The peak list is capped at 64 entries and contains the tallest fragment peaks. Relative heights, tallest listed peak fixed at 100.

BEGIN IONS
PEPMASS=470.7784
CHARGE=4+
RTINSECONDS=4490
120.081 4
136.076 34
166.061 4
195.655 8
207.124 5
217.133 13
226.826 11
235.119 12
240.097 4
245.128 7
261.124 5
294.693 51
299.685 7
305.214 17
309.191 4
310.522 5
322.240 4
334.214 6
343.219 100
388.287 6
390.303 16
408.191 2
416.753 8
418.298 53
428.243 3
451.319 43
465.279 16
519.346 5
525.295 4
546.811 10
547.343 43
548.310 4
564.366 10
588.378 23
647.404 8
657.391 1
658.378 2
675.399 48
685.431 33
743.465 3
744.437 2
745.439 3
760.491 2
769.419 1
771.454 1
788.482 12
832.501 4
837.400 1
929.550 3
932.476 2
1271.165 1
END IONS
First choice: (+304.21)-IEQLYPFPHK(+304.21)
P(correct): 0.99
Precursor error: -0.4 ppm; Explained intensity: 87%; Backbone bonds with an ion: 9 of 9
Assignments:
- 451.319: y1+
- 588.378: y2+
- 294.693: y2++
- 685.431: y3+
- 343.219: y3++
- 832.501: y4+
- 416.753: y4++
- 929.550: y5+
- 465.279: y5++
- 310.522: y5+++
- 546.811: y6++
- 418.298: b1+
- 547.343: b2+
- 675.399: b3+
- 788.482: b4+
- 657.391: b3-H2O+
- 658.378: b3-NH3+
- 771.454: b4-NH3+
- 390.303: a1+
- 519.346: a2+
- 647.404: a3+
- 760.491: a4+
- 207.124: internal-PH-CO
- 217.133: internal-PF-CO
- 235.119: internal-PH
- 245.128: internal-PF
- 261.124: internal-YP
- 408.191: internal-YPF
- 120.081: immonium F
- 136.076: immonium Y
- 305.214: whole tag

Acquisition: Protease for the digest: trypsin. Instrument for these spectra: Orbitrap Fusion Lumos.